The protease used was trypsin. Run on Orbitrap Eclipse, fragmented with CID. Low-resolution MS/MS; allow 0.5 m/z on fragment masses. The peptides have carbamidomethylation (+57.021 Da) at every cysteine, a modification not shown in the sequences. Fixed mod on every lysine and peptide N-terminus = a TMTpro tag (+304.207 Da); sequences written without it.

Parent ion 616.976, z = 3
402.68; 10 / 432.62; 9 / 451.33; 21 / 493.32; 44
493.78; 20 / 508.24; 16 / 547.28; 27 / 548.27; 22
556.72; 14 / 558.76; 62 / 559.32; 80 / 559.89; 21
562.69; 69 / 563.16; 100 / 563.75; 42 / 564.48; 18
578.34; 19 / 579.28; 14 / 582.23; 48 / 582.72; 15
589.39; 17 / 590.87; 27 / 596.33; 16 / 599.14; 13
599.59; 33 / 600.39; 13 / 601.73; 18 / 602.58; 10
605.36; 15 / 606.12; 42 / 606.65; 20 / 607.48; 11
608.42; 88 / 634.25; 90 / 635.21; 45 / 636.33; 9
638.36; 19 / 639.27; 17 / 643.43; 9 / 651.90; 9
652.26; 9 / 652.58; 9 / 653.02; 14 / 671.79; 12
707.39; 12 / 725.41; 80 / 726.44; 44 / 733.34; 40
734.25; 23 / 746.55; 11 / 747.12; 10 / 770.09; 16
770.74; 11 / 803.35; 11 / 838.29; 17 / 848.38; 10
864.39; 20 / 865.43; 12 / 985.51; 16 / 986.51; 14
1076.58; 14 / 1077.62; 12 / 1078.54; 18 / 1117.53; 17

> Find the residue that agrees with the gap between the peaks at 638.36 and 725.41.
The spacing of 87.05 matches serine (S), whose residue mass is 87.03.

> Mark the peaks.
547.28 [y4]; 634.25 [y5]; 733.34 [y6]; 864.39 [y7]; 432.62 [y7++]; 563.16 [y9++]; 606.12 [y10++]; 638.36 [b3]; 725.41 [b4]; 985.51 [b6]; 493.32 [b6++]; 558.76 [b7++]; 608.42 [b8++]; 651.90 [b9++]; 707.39 [b4-H2O]; 599.59 [b8-H2O++]; 635.21 [y5 isotope]; 726.44 [b4 isotope]; 734.25 [y6 isotope]; 865.43 [y7 isotope]

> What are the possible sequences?
1. GYLSPYMVSDQER, 0.99

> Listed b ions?
b3, b4, b6, b7, b8 and b9.

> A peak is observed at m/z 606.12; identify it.
Identity of m/z 606.12: y10++ - the last 10 residues (SPYMVSDQER), charge 2+.